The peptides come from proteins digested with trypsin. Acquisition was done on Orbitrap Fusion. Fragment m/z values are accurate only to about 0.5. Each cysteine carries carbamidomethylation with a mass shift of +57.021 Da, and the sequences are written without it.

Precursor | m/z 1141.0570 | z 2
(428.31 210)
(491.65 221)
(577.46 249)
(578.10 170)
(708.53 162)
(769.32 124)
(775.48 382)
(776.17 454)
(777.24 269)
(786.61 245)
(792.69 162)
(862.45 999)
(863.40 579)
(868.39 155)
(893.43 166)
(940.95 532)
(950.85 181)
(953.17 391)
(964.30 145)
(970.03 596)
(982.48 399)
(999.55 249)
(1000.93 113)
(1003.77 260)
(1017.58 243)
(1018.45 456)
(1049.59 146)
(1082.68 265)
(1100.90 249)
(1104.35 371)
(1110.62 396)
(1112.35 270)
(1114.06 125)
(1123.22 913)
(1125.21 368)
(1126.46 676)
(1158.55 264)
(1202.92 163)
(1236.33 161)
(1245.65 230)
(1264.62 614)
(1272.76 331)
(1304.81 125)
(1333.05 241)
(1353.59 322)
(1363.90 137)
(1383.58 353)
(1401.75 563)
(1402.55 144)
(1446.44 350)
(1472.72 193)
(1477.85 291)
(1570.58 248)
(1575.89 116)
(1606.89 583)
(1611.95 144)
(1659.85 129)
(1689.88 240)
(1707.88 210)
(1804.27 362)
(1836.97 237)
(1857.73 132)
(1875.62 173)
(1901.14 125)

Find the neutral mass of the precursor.
It is 2280.099 Da, since (m/z − 1.00728) × 2 gives that value.

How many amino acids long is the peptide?
Residues: 21.

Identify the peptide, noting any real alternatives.
ELTTETENVESSVSPTPVYAK
Assignment confidence: 0.99

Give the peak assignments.
862.45 (y8) | 1264.62 (y12) | 1606.89 (y15) | 863.40 (y8 isotope) | 1401.75 (b13-H2O) | 775.48 (y7) | 1477.85 (y14) | 999.55 (b9-H2O) | 577.46 (y5) | 1017.58 (b9) | 1689.88 (y16-H2O) | 1836.97 (y17) | 1707.88 (y16) | 1402.55 (b13-H2O isotope) | 1363.90 (y13) | 1901.14 (b18)

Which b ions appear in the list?
b9 and b18.

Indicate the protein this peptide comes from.
S1 motif domain-containing protein (KP509_11G080900, A0A8T2TT73), residues 67 to 87.